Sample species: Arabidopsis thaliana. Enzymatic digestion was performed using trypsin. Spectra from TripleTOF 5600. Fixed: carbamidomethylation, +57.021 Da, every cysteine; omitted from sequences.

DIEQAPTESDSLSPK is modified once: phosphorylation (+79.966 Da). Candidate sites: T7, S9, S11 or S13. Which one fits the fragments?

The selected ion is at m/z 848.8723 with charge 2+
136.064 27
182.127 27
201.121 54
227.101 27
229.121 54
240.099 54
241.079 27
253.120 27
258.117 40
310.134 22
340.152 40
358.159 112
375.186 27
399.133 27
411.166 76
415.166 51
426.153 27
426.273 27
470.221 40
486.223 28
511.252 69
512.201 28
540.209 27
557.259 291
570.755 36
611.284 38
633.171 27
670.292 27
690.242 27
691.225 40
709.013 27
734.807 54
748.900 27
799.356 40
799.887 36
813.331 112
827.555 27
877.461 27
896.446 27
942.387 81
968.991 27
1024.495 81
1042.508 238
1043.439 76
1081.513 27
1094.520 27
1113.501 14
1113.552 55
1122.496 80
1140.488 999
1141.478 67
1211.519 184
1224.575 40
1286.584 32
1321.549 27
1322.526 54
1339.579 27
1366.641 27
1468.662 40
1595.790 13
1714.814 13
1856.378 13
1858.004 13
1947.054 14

The evidence from y3 at 411.166 and b12 at 1286.584 fits S13 and not S11. Fits S13, not S9: y3 at 411.166, y5 at 611.284 and b12 at 1286.584. Checked against y3 at 411.166, y7 at 813.331 and y8 at 942.387: S13 fits, no fit for T7. The modification is assigned to S13: DIEQAPTESDSLS(+79.97)PK.

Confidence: firm
Fragment assignments: 411.17 (y3), 611.28 (y5), 813.33 (y7), 942.39 (y8), 1043.44 (y9), 1140.49 (y10), 570.76 (y10++), 1211.52 (y11), 1339.58 (y12), 670.29 (y12++), 734.81 (y13++), 229.12 (b2), 358.16 (b3), 486.22 (b4), 557.26 (b5), 1286.58 (b12), 426.27 (y4-H3PO4), 1042.51 (y10-H3PO4), 1113.55 (y11-H3PO4), 1321.55 (y12-H2O), 1322.53 (y12-NH3), 340.15 (b3-H2O), 201.12 (a2), 799.89 (precursor-H3PO4++)